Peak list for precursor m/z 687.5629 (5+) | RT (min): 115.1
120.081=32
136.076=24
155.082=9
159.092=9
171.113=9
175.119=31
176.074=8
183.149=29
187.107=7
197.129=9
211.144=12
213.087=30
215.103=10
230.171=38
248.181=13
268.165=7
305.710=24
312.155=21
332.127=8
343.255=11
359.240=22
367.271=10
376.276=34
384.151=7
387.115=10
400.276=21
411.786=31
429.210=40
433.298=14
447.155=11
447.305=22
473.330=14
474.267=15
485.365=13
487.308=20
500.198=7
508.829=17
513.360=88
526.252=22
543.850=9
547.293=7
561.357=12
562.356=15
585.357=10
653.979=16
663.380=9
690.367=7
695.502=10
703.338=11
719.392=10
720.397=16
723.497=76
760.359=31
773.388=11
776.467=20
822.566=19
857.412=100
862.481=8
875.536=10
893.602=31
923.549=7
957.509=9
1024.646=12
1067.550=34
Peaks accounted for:
857.41  y8
513.36  b3
723.50  b5
429.21  y8 2+
230.17  intact tag
1067.55  y10
175.12  y1
893.60  b7
760.36  y7
213.09  internal DP
183.15  internal IP-CO
526.25  internal PDVVD
359.24  y3
312.16  internal PDV
400.28  b2
822.57  b6
474.27  y4
485.37  a3
211.14  internal IP
1024.65  b8
703.34  y6
343.26  b1
695.50  a5
215.10  internal DV
171.11  internal GI
155.08  internal PG
197.13  internal VP
384.15  internal PGND
268.17  internal GIP
187.11  internal DV-CO
Interpretation: (+229.16)-LGIPIVAMLDTNC(+57.02)DPDVVDVPIPGNDDAIR (confidence 0.90)
Modifications: a TMT 6/10/11-plex tag on the N-terminus and carbamidomethylation on C13 | Elemental formula: C146[13C]4H246N37[15N]O49S2 | Calculated mass: 3432.7472 Da | Mass error: +9.0 ppm | Matched intensity: 61% | Bond coverage: 14 of 29 | Measured neutral mass: 3432.778 Da | Order not shown by the fragments: P4-I5, L9-V20, P21-I22, N25-D26, A28-I29

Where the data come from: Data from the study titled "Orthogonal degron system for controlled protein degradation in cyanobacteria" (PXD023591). Species of origin: Synechococcus elongatus PCC 7942 = FACHB-805. The study installs and optimizes an orthogonal degron system for inducible, controlled protein degradation in the cyanobacterium Synechococcus elongatus PCC 7942. Proteome-wide effects were assessed by TMT-labelled quantitative proteomics comparing uninduced cultures with cultures induced for 2 h and 4 h, three replicates each, all multiplexed in one run. Acetone precipitation, TFE-assisted reduction/alkylation, trypsin/LysC digestion, C18 StageTip cleanup, TMT labelling and pooling; nanoLC C18 125-min gradient on Q Exactive HF-X, top-15 HCD DDA. Recorded for this sample: strain: PCC 7942; method: TMT labelling, nanoLC-MS/MS Q Exactive HF-X, HCD DDA; mixed conditions: uninduced, 2 h induced, 4 h induced degron system (3 replicates each). The protein sample was treated with trypsin for digestion.